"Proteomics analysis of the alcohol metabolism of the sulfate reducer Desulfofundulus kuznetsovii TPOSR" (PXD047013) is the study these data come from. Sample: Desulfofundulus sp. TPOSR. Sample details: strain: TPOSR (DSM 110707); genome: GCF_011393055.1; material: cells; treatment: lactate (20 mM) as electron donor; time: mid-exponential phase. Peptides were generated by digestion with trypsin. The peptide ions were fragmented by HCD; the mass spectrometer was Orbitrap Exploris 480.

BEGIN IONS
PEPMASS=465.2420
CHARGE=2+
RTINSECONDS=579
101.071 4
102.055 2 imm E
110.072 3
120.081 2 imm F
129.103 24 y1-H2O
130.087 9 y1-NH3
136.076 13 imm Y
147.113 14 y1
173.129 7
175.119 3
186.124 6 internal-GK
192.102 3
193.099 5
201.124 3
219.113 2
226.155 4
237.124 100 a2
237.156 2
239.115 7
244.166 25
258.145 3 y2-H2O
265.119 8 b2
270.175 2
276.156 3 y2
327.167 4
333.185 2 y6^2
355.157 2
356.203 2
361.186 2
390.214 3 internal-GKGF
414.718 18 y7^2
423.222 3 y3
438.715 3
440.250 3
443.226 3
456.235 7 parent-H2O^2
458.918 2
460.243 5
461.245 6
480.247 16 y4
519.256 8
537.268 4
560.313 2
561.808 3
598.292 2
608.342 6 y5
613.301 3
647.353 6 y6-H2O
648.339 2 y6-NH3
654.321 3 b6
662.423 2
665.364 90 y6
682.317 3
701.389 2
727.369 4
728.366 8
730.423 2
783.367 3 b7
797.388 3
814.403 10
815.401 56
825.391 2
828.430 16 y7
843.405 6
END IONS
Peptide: TYGKGFEK - 0.99
Modifications: none | Elemental formula: C43H64N10O13 | Intensity explained: 62% | Cleavages seen: 7 of 7 | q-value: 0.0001 | Observed mass: 928.469 Da | Residues the ladder does not order: none